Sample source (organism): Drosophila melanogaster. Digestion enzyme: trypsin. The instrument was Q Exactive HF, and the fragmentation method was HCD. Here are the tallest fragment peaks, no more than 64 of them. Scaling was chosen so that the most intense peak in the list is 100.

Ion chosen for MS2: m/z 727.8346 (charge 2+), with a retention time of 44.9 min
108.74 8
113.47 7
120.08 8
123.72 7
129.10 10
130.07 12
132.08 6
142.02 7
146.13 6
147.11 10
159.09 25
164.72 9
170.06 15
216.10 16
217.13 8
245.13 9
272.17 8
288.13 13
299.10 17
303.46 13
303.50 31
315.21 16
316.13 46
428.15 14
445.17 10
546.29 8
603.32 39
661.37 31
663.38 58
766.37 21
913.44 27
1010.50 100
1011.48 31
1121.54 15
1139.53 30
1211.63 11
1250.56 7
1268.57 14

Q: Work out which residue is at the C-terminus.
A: It is lysine (K).

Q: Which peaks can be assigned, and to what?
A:
147.11 → y1
315.21 → y3
546.29 → y6
603.32 → y7
766.37 → y8
913.44 → y9
1010.50 → y10
1139.53 → y11
1268.57 → y12
316.13 → b2
445.17 → b3
129.10 → y1-H2O
1121.54 → y11-H2O
1250.56 → y12-H2O
288.13 → a2
217.13 → int. PF-CO
245.13 → int. PF
120.08 → immonium F
159.09 → immonium W

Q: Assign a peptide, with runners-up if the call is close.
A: WEEPFYGGSSPAK, firm